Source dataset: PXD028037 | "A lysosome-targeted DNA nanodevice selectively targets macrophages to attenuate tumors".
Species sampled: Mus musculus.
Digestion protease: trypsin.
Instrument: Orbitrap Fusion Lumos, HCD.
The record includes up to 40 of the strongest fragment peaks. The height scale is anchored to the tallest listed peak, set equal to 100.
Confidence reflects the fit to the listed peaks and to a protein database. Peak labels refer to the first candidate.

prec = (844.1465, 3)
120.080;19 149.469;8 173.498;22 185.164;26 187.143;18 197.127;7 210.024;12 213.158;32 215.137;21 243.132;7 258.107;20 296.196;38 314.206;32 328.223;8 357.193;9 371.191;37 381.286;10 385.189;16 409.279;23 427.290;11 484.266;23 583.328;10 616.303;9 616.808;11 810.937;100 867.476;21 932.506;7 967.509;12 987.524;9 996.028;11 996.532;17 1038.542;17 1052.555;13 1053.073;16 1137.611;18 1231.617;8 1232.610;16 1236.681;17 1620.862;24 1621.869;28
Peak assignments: 185.164 = a2, 187.143 = int LT-CO, 197.127 = int LT-H2O, 213.158 = b2, 215.137 = int LT, 243.132 = int LE, 258.107 = int EQ, 296.196 = b3-H2O, 314.206 = b3, 328.223 = int LTI, 371.191 = int LEQ, 385.189 = int PGMV, 409.279 = b4-H2O, 427.290 = b4, 583.328 = int PGMVVV, 810.937 = y15++, 867.476 = y16++, 967.509 = y8, 996.028 = y18++, 996.532 = y18++ M+1, 1038.542 = y9, 1137.611 = y10, 1236.681 = y11, 1620.862 = y15, 1621.869 = y15 M+1
Best candidate: VLTILEQIPGMVVVADKTAELYK 90%
PTMs: none; Molecular formula: C116H196N26O34S; Explained intensity: 75%; Organism: Mus musculus